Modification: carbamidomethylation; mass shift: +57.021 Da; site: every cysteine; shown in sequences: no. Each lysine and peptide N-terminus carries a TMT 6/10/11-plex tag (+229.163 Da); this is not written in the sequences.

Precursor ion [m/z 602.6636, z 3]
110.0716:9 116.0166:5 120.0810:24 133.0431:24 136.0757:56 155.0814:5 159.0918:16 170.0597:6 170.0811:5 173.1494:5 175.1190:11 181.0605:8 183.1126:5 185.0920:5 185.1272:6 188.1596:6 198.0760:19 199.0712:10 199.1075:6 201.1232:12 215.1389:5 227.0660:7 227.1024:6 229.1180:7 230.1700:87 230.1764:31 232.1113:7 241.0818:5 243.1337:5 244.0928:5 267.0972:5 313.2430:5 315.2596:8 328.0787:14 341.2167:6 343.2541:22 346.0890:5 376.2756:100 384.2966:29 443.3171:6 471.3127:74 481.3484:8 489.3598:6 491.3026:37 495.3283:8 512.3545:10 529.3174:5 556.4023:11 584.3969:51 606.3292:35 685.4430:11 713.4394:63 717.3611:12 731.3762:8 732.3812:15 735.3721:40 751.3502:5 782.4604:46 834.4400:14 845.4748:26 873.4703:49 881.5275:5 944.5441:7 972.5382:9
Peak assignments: y1 = 376.2756, intact tag = 230.1700, b2 = 471.3127, b4 = 713.4394, b3 = 584.3969, b5 = 873.4703, y4 = 735.3721, y2 = 491.3026, y3 = 606.3292, a5 = 845.4748, imm. C(cam) = 133.0431, b1 = 343.2541, y5 = 834.4400, internal VE-CO = 201.1232, y4-H2O = 717.3611, a3 = 556.4023, a4 = 685.4430, b6 = 972.5382, a1 = 315.2596, a6 = 944.5441, internal VE = 229.1180, a2 = 443.3171, internal IQ(deam) = 243.1337, internal IQ(deam)-CO = 215.1389
Interpretation: LQIQ(deam)CVVEDDK [99%]
PTMs: deamidation on Q4; Precursor mass error: +2.4 ppm; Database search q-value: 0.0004; Observed mass: 1804.969 Da; Residues the ladder does not order: none

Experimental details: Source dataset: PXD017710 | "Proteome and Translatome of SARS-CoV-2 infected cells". Source species: Homo sapiens. Recorded for this sample: run type: fraction series; material: cells; fraction: 2. The digesting enzyme was trypsin. These are HCD spectra acquired on Q Exactive HF.